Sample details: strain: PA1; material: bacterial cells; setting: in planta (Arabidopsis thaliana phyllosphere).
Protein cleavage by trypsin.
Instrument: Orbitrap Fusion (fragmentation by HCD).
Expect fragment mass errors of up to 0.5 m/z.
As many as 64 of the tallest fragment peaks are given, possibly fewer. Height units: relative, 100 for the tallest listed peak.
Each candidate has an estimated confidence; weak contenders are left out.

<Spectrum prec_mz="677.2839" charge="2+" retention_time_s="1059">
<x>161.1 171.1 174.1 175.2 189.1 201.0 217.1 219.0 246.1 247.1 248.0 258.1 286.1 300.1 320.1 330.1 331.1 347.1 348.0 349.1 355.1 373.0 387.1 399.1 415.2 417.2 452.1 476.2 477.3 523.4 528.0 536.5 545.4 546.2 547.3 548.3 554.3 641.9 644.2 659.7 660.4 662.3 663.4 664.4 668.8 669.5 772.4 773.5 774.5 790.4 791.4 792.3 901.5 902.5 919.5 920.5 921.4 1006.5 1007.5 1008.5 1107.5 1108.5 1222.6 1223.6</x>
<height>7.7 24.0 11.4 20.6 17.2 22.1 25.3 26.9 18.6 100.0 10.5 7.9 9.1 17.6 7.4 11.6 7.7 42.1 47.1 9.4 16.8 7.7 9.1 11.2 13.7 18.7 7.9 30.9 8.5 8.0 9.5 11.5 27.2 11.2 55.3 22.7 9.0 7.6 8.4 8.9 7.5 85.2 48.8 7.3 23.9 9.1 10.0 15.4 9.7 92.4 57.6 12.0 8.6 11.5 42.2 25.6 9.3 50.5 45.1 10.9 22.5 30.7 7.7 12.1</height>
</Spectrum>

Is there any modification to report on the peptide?
Modifications to report: none.

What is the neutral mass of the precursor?
Computed: 1352.553 Da. Method: (m/z − 1.00728) × 2.

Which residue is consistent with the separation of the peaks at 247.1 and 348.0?
The spacing of 100.9 matches threonine (T), whose residue mass is 101.0.

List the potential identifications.
  MDTSEQDAETAR: 99%

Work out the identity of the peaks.
175.2 [y1]; 219.0 [a2]; 246.1 [y2]; 247.1 [b2]; 320.1 [a3]; 330.1 [b3-18]; 347.1 [y3]; 348.0 [b3]; 417.2 [b4-18]; 476.2 [y4]; 477.3 [y4 M+1]; 545.4 [y10-18^2+]; 547.3 [y5]; 548.3 [y5 M+1]; 554.3 [y10^2+]; 662.3 [y6]; 663.4 [y6 M+1]; 772.4 [y7-18]; 790.4 [y7]; 791.4 [y7 M+1]; 901.5 [y8-18]; 919.5 [y8]; 920.5 [y8 M+1]; 1006.5 [y9]; 1107.5 [y10]; 1108.5 [b10]; 1222.6 [y11]

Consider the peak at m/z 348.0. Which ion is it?
The signal at m/z 348.0 is annotated b3: the first 3 residues (MDT), charge 1+.